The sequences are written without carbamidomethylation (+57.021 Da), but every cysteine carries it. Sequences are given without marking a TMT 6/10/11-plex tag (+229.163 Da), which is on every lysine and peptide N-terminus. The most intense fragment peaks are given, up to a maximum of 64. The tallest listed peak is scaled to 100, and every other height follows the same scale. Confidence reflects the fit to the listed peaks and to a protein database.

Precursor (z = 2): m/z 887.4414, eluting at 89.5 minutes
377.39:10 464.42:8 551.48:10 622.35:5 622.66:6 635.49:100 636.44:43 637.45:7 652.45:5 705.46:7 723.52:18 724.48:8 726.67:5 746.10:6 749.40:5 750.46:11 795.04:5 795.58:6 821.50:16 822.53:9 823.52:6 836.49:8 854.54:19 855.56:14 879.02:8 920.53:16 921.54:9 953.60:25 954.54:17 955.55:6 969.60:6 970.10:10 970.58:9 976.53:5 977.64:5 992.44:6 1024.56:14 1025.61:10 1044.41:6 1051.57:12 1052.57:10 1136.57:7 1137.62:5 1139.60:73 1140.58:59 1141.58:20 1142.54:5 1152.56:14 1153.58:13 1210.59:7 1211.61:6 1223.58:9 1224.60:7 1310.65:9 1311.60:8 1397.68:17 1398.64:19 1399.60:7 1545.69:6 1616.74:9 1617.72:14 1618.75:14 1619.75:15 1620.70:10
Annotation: y6 at 635.49, y7 at 750.46, y8 at 821.50, y9 at 920.53, y10 at 1051.57, y11 at 1152.56, y12 at 1223.58, y13 at 1310.65, y14 at 1397.68, b1 at 377.39, b2 at 464.42, b3 at 551.48, b4 at 622.35, b5 at 723.52, b6 at 854.54, b7 at 953.60, b8 at 1024.56, b9 at 1139.60, b10 at 1210.59, b5-H2O at 705.46, b6-H2O at 836.49, y6 13C at 636.44, b5 13C at 724.48, y8 13C at 822.53, b6 13C at 855.56, y9 13C at 921.54, b7 13C at 954.54, b8 13C at 1025.61, y10 13C at 1052.57, b9 13C at 1140.58, b10 13C at 1211.61, y12 13C at 1224.60, y13 13C at 1311.60
Candidates, best first:
1. FSSATMVAN[Deamidated]AFQGGR | 0.99
PTMs: deamidation on N9; Molecular formula: C74[13C]4H121N20[15N]O24S; Intensity explained: 70%; Cleavages seen: 10 of 14; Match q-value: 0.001; Source protein: Galectin (GRIFIN, E1BEM8); Location: 51-65; Organism: Bos taurus; Neutral mass: 1772.868 Da

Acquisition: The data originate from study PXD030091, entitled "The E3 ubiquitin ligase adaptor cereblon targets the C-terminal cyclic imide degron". Organisms in this study: Homo sapiens and Bos taurus. Sample details: material: eye lens; extract: tryptic peptides, high-pH reversed-phase fraction; fraction: 4. Enzyme used for proteolysis: trypsin. MS2 spectra: CID, acquired on Orbitrap Fusion Lumos. Fragment masses are of low resolution, good to about 0.5 m/z.